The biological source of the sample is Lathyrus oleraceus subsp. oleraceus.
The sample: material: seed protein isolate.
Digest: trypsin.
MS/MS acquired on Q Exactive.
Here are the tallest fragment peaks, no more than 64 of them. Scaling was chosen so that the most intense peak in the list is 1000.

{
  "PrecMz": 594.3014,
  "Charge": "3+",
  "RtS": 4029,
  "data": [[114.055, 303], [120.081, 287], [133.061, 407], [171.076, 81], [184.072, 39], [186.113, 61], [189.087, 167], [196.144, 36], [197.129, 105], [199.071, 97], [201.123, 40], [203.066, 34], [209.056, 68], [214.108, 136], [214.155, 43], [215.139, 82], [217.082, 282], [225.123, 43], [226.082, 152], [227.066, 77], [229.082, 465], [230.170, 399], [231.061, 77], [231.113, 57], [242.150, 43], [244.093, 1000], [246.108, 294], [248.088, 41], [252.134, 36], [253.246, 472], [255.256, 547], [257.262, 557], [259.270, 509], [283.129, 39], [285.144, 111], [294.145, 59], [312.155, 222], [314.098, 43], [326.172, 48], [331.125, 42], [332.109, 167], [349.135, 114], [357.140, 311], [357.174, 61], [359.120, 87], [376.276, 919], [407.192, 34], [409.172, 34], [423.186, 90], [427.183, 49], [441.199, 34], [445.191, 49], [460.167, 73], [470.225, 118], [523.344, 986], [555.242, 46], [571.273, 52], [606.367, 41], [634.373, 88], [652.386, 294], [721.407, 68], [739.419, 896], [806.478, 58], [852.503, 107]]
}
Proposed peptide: [Acetyl]-ADQLTDDQISEFK[TMT6plex], 99%
Formula: C74[13C]4H122N17[15N]O29; Mass error: +5.3 ppm; Share of listed intensity explained: 46%; Cleavages seen: 10 of 12; Observed mass: 1779.882 Da; Order not fixed by the main ion series: D6-Q8
Peak assignments:
523.344: y2
376.276: y1
739.419: y4
229.082: b2
230.170: intact tag
357.140: b3
114.055: b1
652.386: y3
120.081: Imm-F
332.109: TDD internal
470.225: b4
852.503: y5
634.373: y3-H2O
359.120: DDQ internal
460.167: TDDQ internal
721.407: y4-H2O
571.273: b5
445.191: LTDD internal
314.098: TDD-H2O internal